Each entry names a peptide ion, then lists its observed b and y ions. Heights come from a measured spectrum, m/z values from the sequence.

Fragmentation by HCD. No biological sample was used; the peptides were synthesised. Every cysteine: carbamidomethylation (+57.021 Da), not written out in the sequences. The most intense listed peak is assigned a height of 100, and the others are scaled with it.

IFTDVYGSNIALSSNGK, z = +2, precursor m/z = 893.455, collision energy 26
147.113 2 y1
204.134 5 y2
261.160 27 b2
318.177 5 y3
362.207 8 b3
405.209 13 y4
477.234 22 b4
492.241 38 y5
576.303 20 b5
605.325 19 y6
605.807 2 y12++
655.341 2 y13++
676.362 29 y7
739.366 10 b6
763.378 4 y15++
789.446 7 y8
796.388 3 b7
836.912 2 y16++
883.420 1 b8
903.489 12 y9
990.521 14 y10
997.463 3 b9
1047.543 76 y11
1110.547 5 b10
1181.584 4 b11
1210.606 100 y12
1294.668 2 b12
1309.675 15 y13
1381.700 1 b13
1424.702 13 y14
1525.749 23 y15
1672.818 1 y16

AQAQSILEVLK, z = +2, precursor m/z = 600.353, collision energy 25
147.113 7 y1
200.103 100 b2
260.197 10 y2
271.140 28 b3
359.265 6 y3
399.199 8 b4
465.287 1 y8++
486.231 3 b5
488.308 10 y4
500.806 4 y9++
564.835 7 y10++
599.315 2 b6
601.392 16 y5
712.399 1 b7
714.476 10 y6
801.508 36 y7
841.441 1 b8
929.567 26 y8
940.510 2 b9
1000.604 87 y9
1053.594 1 b10
1128.662 1 y10

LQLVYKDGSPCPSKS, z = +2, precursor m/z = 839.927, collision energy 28
234.145 13 y2
242.150 100 b2
321.177 3 y3
355.234 79 b3
418.230 50 y4
454.302 23 b4
531.748 3 y10++
578.260 4 y5
613.280 8 y11++
617.366 8 b5
631.316 1 b11++
662.814 8 y12++
675.313 29 y6
719.356 39 y13++
723.358 2 b13++
745.461 1 b6
762.345 6 y7
783.385 13 y14++
787.406 7 b14++
819.367 20 y8
860.488 12 b7
917.509 3 b8
934.393 28 y9
1004.541 15 b9
1062.488 30 y10
1101.594 2 b10
1225.552 57 y11
1261.625 18 b11
1324.620 28 y12
1437.704 24 y13
1445.709 4 b13

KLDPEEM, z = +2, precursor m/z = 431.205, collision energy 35
150.058 100 y1
242.186 6 b2
279.101 3 y2
292.158 1 b5++
357.213 56 b3
408.144 1 y3
454.266 13 b4
505.196 5 y4
583.309 37 b5
712.351 17 b6

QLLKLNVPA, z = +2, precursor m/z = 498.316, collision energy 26
187.108 100 y2
242.150 3 b2
286.176 3 y3
355.234 2 b3
405.266 1 b7++
453.792 1 b8++
483.329 1 b4
641.398 2 y6
710.456 3 b6
754.482 8 y7
809.524 23 b7

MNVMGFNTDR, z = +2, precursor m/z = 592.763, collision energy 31
175.119 15 y1
246.091 96 b2
290.146 2 y2
345.159 42 b3
391.194 3 y3
420.687 1 y7++
505.237 11 y4
533.221 1 b5
652.305 11 y5
709.326 99 y6
840.367 100 y7
939.435 46 y8
1053.478 15 y9

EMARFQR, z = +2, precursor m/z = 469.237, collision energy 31
175.119 78 y1
261.090 17 b2
303.178 19 y2
303.677 5 y4++
332.127 2 b3
339.196 12 y5++
404.716 100 y6++
450.246 71 y3
488.229 15 b4
635.297 8 b5
763.356 39 b6